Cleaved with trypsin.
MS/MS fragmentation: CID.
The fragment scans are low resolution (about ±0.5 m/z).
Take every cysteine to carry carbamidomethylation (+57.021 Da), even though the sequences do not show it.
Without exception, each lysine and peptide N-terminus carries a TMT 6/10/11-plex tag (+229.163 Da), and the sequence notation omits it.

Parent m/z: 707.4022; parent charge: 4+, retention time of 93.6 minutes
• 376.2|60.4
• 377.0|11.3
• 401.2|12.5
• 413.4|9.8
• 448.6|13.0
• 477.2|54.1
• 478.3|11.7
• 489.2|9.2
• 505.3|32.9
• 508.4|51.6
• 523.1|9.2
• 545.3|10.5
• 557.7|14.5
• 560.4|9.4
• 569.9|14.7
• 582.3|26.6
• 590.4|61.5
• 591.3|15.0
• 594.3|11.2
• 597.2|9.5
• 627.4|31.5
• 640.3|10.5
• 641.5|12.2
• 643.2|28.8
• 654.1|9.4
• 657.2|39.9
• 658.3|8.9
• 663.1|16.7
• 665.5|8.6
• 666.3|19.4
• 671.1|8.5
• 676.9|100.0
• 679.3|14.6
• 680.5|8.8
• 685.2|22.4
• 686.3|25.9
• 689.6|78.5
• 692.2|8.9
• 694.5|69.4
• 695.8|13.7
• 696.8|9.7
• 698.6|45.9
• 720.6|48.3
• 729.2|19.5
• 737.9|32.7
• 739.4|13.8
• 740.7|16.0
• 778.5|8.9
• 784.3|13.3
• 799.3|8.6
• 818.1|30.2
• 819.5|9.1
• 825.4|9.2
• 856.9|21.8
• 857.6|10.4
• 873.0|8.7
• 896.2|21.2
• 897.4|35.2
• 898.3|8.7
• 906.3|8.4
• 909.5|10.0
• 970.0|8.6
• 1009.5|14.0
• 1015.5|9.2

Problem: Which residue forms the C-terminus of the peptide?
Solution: Lysine (K).

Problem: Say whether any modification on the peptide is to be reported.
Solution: No reportable modification.

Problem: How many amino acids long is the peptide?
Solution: 23 residues in total.

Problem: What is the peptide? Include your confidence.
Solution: SLNLPAAIEDVSGDTVPQSILTK
Certainty: high

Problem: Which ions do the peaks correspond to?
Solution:
* 376.2 = y1
* 477.2 = y2
* 590.4 = y3
* 1015.5 = y7
* 508.4 = y7^2+
* 694.5 = y11^2+
* 737.9 = y12^2+
* 909.5 = y15^2+
* 657.2 = b4
* 825.4 = b6
* 1009.5 = b8
* 676.9 = b11^2+
* 720.6 = b12^2+
* 856.9 = b15^2+
* 640.3 = b4-NH3
* 897.4 = b16-H2O^2+
* 377.0 = y1 13C
* 478.3 = y2 13C
* 591.3 = y3 13C
* 658.3 = b4 13C

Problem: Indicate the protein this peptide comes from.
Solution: Programmed cell death 6-interacting protein (PDCD6IP, Q8WUM4), residues 398 to 420.

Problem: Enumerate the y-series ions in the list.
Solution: y1, y2, y3, y7, y11, y12 and y15.

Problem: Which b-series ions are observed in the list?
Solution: b4, b6, b8, b11, b12 and b15.